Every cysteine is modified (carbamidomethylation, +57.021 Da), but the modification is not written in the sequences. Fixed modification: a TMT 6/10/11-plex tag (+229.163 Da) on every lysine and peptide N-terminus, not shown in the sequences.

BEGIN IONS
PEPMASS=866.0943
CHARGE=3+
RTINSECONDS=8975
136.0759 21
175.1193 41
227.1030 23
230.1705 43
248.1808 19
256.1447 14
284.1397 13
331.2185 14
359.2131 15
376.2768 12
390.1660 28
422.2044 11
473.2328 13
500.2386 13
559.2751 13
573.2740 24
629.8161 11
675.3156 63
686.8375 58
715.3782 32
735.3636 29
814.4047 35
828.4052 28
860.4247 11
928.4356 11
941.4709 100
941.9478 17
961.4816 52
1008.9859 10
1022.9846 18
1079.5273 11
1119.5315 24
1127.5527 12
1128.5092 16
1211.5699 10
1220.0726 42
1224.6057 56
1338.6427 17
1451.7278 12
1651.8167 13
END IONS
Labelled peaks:
136.0759 → imm. Y
175.1193 → y1
227.1030 → int. PE
230.1705 → intact tag
256.1447 → int. PW-CO
284.1397 → int. PW
331.2185 → a1
359.2131 → b1
390.1660 → int. PEY
422.2044 → y3-NH3
473.2328 → b8++
500.2386 → b9-NH3++
573.2740 → b10++
629.8161 → b11++
675.3156 → b5
686.8375 → b12++
715.3782 → y5
735.3636 → b13++
828.4052 → b14++
860.4247 → prec-NH3+++
928.4356 → b8-NH3
941.4709 → y7
961.4816 → y16++
1022.9846 → b17++
1079.5273 → b18++
1119.5315 → y20++
1127.5527 → y8
1128.5092 → b10-NH3
1211.5699 → b20++
1224.6057 → y9
1338.6427 → y10
1451.7278 → y11
1651.8167 → y13
Peptide candidates:
1) EGSGDGGRAELNPWPEYIYTR (prob. 99%)
Modifications: only the fixed ones; Chemical formula: C112[13C]4H171N30[15N]O37; Monoisotopic mass: 2595.2557 Da; Precursor error: +2.1 ppm; Intensity explained: 85%; From protein: Threonine--tRNA ligase 1, cytoplasmic (TARS1, P26639); Location: 37-57; Protein's organism: Homo sapiens; Residues the ladder does not order: G2-D5, G6-R8, A9-E10, P15-E16, Y19-T20

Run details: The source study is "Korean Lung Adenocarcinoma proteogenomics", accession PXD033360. Source organism: Homo sapiens. Recorded for this sample: material: lung tissue; clinical group: never-smoker lung adenocarcinoma without EGFR or ALK alteration; extract: tryptic peptides, high-pH reversed-phase fraction, global proteome; fraction: 24. Enzyme used for proteolysis: trypsin. The spectra come from Q Exactive, and fragmentation was by HCD.